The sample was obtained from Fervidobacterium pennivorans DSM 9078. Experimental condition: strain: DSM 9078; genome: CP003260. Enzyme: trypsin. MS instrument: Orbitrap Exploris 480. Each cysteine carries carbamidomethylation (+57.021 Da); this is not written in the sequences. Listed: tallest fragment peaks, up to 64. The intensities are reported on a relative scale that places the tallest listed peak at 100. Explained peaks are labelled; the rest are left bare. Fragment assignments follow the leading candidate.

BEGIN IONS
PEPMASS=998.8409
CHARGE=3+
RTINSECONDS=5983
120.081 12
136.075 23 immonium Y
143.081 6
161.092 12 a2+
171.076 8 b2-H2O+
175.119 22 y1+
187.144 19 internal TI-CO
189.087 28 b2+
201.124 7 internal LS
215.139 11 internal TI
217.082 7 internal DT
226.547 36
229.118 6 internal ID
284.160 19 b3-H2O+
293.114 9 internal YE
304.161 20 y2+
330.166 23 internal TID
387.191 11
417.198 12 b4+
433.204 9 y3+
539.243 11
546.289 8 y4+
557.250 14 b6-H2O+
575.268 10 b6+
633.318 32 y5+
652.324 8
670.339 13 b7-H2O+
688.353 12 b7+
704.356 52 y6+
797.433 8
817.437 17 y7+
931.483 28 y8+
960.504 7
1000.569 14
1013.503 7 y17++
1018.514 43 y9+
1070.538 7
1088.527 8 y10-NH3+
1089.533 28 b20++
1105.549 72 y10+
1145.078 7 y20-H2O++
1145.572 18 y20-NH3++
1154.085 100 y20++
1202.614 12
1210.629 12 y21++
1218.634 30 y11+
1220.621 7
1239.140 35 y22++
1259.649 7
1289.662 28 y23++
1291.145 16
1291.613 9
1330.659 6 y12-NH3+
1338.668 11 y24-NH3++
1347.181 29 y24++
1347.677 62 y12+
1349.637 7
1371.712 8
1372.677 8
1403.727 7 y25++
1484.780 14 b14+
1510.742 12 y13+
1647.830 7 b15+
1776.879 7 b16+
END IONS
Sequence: STIDTGLPAIRDMLYELSSNLASLEER
P(correct): 99%
Competing matches: -
Mods: none | Formula: C128H212N34O46S | Mass error: -0.2 ppm | Explained intensity: 83% | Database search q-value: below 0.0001 | Protein: S-layer protein (Ferpe_1923, H9UEM9) | Position in protein: 310-336 | Cleavage: one end was not made by the enzyme | Order taken from the database: S1-T2, P8-I10, R11-L14